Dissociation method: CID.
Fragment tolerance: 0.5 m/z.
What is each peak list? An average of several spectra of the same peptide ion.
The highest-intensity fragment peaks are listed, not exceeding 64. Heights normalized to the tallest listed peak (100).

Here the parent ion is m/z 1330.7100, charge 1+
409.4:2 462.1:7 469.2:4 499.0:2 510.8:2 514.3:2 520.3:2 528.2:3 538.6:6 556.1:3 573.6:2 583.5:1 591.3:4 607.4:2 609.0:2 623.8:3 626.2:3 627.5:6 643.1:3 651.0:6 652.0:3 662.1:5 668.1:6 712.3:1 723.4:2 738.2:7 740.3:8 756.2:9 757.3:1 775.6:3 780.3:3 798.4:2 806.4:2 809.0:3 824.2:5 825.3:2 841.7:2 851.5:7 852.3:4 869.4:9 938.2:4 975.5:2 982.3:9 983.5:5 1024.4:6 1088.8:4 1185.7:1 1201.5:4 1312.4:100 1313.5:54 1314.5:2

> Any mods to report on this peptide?
None.

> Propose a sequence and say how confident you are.
1. ELLAEIAELSDK (99%)

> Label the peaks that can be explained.
parent-H2O = 1312.4 | b9 = 982.3 | b8 = 869.4 | b7 = 740.3

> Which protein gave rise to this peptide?
Alkyl hydroperoxide reductase subunit F (ahpF, P35340), residues 38 to 49.

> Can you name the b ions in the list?
b7, b8 and b9.

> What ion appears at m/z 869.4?
The annotation at m/z 869.4 is b8, which stands for the first 8 residues (ELLAEIAE), charge 1+.

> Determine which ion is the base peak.
Assignment for m/z 1312.4: parent-H2O, i.e. the whole peptide after loss of water.